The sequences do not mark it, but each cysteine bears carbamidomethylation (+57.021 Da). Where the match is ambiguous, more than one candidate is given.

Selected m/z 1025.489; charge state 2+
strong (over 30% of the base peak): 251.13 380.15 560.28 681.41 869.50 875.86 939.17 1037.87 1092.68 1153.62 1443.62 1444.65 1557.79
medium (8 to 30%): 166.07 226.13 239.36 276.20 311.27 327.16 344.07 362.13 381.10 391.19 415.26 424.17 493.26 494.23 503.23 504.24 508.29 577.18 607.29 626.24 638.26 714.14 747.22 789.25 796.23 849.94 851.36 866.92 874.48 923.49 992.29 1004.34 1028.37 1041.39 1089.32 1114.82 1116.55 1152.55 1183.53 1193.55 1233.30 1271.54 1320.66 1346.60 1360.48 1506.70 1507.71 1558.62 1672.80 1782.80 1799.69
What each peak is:
y(2) +TR 276.20
y(5) +LYE 681.41
y(6) +D 796.23
y(9) +CQV 1183.53
y(10) +Y 1346.60
y(11) +P 1443.62
y(12) +N 1557.79
y(14) +EI 1799.69
b(2) +IH 251.13
b(3) +E 380.15
b(4) +I 493.26
b(5) +N 607.29
y(8)-H2O^2+ 503.23
y(14)-NH3 1782.80
b(3)-H2O 362.13
b(3) iso1 381.10
y(11) iso1 1444.65
y(12) iso1 1558.62
Candidates: {"IHEINPYCQVDLYETR": "high, 99%"}
PTMs: only the fixed ones; Bonds covered: 9 of 15; Organism: Trichodesmium erythraeum; Observed mass: 2048.963 Da; Order not shown by the fragments: I1-H2, C8-V10, L12-E14, T15-R16

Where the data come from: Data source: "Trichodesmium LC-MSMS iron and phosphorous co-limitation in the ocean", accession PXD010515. Organism(s): Trichodesmium erythraeum IMS101. Trichodesmium erythraeum IMS101 was grown under replete, iron-limited, phosphorus-limited and Fe/P co-limited conditions. Cell lines had been selected under 380 or 750 ppm CO2 for about 7 years. The study compares label-free proteomes across nutrient and CO2 treatments with three biological replicates each. Protein cleavage by trypsin. The data come from Orbitrap Fusion. Fragment m/z values are accurate only to about 0.5.